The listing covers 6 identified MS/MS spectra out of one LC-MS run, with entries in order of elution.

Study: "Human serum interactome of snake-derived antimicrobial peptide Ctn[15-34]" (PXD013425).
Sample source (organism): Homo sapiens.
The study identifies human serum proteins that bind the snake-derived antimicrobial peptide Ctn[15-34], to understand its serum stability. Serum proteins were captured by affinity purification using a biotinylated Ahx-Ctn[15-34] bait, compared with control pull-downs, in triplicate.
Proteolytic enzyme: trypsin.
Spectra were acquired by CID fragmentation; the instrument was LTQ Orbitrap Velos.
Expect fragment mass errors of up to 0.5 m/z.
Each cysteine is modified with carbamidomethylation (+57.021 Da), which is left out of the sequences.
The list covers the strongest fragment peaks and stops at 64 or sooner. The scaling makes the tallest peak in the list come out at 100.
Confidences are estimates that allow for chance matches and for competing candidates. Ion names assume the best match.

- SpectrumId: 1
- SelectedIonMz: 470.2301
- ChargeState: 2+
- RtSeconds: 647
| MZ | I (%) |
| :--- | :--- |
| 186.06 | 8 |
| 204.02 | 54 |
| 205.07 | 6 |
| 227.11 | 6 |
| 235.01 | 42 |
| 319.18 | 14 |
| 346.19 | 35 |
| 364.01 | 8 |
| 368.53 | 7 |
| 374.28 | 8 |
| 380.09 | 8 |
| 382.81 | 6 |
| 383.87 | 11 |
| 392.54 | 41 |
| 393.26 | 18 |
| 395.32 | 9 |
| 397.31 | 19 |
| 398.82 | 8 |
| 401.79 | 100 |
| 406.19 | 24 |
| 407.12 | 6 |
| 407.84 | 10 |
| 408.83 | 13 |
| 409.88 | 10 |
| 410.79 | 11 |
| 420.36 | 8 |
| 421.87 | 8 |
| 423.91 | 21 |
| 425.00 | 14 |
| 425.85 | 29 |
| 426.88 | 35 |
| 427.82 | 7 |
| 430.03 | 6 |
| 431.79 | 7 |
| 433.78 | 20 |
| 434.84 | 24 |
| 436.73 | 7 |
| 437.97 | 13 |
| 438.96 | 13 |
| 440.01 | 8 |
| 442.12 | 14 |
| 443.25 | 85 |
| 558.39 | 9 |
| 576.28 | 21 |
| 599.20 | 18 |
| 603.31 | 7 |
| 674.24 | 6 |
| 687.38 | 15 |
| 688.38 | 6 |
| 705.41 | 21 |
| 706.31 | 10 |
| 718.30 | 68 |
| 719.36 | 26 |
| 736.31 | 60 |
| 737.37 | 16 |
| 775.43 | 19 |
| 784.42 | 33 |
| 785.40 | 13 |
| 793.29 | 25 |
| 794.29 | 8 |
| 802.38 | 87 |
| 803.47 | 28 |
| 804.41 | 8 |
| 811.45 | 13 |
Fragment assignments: y7^2+ (401.79), y7 (802.38), b6-18 (718.30), b6 (736.31), y2 (204.02), b2 (235.01), b3-18 (346.19), y7 13C (803.47), b6-18 13C (719.36), b7 (793.29), y6 (705.41), y5 (576.28), b6 13C (737.37), y3 (319.18), y6 13C (706.31), b7 13C (794.29), b3 (364.01), y2-18 (186.06), b5-18 (603.31)
Peptide matches:
#1 HPEKEDGK, probability 99%

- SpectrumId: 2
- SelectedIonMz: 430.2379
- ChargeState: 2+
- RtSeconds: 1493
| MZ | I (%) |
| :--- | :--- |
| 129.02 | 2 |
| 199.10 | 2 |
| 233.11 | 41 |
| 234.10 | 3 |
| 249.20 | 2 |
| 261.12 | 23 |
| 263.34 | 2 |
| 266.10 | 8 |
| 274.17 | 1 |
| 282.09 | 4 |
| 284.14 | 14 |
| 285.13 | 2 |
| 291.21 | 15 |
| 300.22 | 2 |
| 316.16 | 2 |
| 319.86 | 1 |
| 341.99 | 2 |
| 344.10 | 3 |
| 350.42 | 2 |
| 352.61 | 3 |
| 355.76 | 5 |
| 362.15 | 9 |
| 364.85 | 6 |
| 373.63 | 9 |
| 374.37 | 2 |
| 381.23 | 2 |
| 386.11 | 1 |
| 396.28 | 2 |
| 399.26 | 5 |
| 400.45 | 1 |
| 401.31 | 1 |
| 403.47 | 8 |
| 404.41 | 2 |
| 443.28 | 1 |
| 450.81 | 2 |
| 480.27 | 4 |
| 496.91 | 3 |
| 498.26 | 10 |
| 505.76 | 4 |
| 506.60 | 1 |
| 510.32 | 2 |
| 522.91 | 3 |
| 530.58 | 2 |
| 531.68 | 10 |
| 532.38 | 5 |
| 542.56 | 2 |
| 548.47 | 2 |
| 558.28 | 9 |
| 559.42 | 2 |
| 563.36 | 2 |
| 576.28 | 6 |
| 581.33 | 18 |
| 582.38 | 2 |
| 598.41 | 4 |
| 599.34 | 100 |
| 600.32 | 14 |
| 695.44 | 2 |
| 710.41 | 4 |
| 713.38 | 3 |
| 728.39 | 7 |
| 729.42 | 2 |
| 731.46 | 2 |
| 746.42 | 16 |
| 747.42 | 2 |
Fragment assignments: y5 (599.34), a2 (233.11), b2 (261.12), y5-18 (581.33), y6 (746.42), y5-18^2+ (291.21), y5 13C (600.32), y2 (284.14), y4 (498.26), y6^2+ (373.63), b5-18 (558.28), b3 (362.15), y2-18 (266.10), y6-18 (728.39), b5 (576.28), y3 (399.26), y4-18 (480.27), b6 (713.38), b3-18 (344.10), b6-18 (695.44), y6 13C (747.42), y5-18 13C (582.38), y5^2+ (300.22), b5-18 13C (559.42), y3 13C (400.45)
Peptide matches:
#1 IFTVN[Deamidated]HK, probability 99%

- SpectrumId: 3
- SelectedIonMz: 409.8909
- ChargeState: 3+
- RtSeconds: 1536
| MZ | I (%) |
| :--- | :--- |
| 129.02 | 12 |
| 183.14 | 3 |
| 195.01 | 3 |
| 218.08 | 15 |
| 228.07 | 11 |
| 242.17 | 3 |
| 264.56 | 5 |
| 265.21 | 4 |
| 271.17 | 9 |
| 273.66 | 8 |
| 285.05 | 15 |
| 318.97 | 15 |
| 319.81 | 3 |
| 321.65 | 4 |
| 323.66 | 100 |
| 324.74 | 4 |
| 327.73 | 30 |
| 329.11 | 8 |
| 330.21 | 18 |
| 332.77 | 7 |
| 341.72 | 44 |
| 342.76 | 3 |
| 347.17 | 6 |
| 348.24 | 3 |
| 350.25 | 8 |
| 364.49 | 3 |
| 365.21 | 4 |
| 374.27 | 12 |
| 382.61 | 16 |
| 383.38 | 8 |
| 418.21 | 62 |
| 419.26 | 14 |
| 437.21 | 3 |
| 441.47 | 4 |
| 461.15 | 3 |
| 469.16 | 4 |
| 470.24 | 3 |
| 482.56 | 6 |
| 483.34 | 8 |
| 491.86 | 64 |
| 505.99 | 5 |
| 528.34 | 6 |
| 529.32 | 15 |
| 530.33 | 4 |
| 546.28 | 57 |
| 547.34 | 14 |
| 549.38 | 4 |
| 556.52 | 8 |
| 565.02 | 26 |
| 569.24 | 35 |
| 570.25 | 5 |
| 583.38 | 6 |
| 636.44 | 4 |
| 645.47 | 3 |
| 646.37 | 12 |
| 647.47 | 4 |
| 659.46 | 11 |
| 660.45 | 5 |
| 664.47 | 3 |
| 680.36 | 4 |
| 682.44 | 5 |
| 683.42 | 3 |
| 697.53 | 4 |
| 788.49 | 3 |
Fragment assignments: y9-18^2+ (491.86), y4 (418.21), y5 (546.28), b6^2+ (341.72), b5 (569.24), y10^2+ (565.02), y6^2+ (330.21), y2 (218.08), b5^2+ (285.05), y4 13C (419.26), y5 13C (547.34), y1-18 (129.02), y6 (659.46), b2 (228.07), y5^2+ (273.66), y3-18 (329.11), y3 (347.17), b6 (682.44), b5 13C (570.25), y6 13C (660.45), y7 (788.49), b6 13C (683.42)
Peptide matches:
#1 VKS[Formyl]PELQAEAK, probability 90%

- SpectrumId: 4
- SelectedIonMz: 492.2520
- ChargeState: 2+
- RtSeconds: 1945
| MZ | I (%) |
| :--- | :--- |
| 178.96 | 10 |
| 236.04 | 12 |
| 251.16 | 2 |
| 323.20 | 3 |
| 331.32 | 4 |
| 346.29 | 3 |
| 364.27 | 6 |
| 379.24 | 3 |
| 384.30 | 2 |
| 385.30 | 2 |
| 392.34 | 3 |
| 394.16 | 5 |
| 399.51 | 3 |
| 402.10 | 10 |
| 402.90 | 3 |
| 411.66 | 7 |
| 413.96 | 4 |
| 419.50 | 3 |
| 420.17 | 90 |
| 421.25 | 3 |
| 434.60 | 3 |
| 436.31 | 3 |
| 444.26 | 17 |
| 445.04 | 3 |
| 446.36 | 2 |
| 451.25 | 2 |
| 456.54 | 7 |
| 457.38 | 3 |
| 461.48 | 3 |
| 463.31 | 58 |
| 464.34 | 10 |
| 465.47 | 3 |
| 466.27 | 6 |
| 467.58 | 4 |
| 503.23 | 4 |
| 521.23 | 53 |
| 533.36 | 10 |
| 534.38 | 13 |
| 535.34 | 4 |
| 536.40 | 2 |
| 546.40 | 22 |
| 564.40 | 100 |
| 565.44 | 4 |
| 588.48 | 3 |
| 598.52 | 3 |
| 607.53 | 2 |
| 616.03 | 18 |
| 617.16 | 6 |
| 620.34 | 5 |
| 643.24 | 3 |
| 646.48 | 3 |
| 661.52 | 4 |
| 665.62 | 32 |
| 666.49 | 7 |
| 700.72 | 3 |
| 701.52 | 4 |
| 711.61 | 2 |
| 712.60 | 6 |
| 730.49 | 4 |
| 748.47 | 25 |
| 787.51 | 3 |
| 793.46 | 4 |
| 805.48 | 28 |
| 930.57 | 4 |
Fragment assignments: b5 (564.40), y4 (420.17), b4 (463.31), y5 (521.23), b8 (805.48), b7 (748.47), b5-18 (546.40), y2 (236.04), y1 (178.96), b4 13C (464.34), y4-18 (402.10), b3 (364.27), y6 (620.34), y5-18 (503.23), b7-18 (730.49), b5 13C (565.44), b6 (661.52), b8-18 (787.51), y3 (323.20), b3-18 (346.29), y4 13C (421.25), b2 (251.16)
Peptide matches:
#1 HLIVTPSGC, probability 99%

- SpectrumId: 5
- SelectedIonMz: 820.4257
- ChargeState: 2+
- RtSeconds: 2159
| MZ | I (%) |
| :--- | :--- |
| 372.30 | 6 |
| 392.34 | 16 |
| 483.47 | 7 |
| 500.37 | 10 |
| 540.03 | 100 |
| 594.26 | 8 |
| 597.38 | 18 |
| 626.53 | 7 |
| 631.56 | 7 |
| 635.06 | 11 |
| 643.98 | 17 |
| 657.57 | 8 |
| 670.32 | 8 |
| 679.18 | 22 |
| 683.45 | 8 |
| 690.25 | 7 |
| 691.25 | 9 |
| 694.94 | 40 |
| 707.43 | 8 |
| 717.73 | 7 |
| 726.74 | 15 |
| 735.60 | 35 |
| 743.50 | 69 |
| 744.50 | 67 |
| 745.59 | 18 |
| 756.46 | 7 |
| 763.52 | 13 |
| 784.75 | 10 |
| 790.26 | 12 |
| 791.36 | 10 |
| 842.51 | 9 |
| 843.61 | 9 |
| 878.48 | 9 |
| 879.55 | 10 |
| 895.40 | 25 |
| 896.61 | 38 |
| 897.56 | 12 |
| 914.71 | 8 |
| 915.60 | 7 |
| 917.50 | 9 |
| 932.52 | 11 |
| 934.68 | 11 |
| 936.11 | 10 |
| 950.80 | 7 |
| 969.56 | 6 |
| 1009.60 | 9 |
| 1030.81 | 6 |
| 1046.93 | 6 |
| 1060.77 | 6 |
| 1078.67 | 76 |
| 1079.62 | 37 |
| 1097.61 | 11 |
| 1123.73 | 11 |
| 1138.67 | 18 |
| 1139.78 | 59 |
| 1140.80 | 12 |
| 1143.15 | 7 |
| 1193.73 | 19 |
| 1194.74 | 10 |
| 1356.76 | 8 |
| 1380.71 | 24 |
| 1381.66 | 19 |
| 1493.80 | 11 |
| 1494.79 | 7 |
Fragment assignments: y8^2+ (540.03), y8 (1078.67), y8 13C (1079.62), y11^2+ (735.60), b11 (1380.71), y10^2+ (679.18), y9 (1193.73), b11 13C (1381.66), y9^2+ (597.38), b12 (1493.80), b9 (1123.73), y9 13C (1194.74), y4-17 (500.37), b8 (1009.60), y10 (1356.76), b6-18 (707.43), y5 (631.56), b12 13C (1494.79), b10^2+ (626.53), y3-17 (372.30), y8-18 (1060.77)
Peptide matches:
#1 AVLYN[Deamidated]YRQNQELK, probability 95%

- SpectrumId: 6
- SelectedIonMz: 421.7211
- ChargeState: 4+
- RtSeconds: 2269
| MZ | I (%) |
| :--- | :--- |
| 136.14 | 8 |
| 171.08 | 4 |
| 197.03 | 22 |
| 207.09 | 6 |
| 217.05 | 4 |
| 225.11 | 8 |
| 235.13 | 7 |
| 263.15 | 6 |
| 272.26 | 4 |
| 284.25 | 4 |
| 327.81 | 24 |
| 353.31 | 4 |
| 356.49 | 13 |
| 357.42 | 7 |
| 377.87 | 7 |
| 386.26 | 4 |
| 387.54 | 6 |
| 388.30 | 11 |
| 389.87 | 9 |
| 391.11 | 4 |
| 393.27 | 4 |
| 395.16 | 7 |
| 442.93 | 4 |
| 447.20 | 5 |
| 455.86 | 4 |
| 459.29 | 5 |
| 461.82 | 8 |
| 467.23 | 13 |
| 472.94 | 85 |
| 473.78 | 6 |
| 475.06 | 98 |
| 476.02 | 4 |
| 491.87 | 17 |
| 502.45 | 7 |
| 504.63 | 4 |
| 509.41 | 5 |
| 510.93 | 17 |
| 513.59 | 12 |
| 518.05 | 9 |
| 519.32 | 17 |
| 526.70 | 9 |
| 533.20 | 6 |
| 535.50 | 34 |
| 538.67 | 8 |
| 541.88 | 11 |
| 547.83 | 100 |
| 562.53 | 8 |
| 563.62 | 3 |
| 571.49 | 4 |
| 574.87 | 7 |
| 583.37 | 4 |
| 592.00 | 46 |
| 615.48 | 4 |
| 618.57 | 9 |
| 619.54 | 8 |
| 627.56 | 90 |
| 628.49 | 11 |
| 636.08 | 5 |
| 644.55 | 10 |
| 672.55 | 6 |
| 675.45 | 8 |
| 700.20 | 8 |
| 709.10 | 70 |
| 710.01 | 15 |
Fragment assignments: y11^2+ (627.56), y12^3+ (472.94), y12^2+ (709.10), y10^2+ (592.00), y9^2+ (535.50), y8^2+ (491.87), y13^3+ (510.93), b14^3+ (513.59), immonium Y (136.14), y14^3+ (538.67), y5 (675.45), b11^2+ (562.53), y3 (447.20), y2 (284.25), b9^2+ (455.86), b6 (615.48)
Peptide matches:
#1 AT[Dehydrated]LYALSHAVNNYHK, probability 85%